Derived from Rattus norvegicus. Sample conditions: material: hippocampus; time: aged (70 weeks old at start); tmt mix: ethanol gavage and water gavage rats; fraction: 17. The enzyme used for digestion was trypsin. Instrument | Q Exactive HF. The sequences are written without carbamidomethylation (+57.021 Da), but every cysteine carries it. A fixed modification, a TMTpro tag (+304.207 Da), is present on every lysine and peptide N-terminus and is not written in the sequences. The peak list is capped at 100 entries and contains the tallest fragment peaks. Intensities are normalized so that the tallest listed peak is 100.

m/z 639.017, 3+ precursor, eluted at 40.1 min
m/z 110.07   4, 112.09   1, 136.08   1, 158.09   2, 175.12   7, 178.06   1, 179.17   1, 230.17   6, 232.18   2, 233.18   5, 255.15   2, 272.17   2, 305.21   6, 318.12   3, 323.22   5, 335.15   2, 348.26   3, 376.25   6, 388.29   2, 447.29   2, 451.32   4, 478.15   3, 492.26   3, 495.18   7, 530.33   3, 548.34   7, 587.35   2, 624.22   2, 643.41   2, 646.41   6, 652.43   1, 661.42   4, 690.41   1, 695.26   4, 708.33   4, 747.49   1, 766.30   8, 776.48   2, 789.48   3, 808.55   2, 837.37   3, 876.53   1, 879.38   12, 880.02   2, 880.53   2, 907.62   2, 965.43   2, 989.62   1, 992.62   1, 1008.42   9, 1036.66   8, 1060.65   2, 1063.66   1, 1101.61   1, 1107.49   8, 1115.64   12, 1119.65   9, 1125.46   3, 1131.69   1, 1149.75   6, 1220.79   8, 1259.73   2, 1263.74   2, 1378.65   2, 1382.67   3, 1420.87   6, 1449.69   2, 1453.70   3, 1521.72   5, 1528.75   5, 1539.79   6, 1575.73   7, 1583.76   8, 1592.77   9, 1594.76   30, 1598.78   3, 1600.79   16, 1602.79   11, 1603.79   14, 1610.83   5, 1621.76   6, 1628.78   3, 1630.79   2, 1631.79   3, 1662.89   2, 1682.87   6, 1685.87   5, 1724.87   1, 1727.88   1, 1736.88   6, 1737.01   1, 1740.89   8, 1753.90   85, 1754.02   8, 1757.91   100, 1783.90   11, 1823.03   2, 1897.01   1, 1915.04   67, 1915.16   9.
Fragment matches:
112.09 imm. R-17
158.09 y1-17
175.12 y1
305.21 intact tag
318.12 y2-17
335.15 y2
348.26 a1
376.25 b1
478.15 y3-17
495.18 y3
624.22 y4
646.41 b7^2
695.26 y5
766.30 y6
808.55 b2
879.38 y7
907.62 b3
1008.42 y8
1036.66 b4
1107.49 y9
1149.75 b5
1220.79 b6
1420.87 b8
1539.79 y10
1915.04 parent
Suggested sequence: AKVELAAECCR
Assignment confidence: 0.99
Bond coverage: 10 of 10; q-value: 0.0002; Protein match: Rho guanine nucleotide exchange factor 1 (Arhgef1, Q9Z1I6); Position in protein: 584-594; Species: Rattus norvegicus; Order not shown by the fragments: none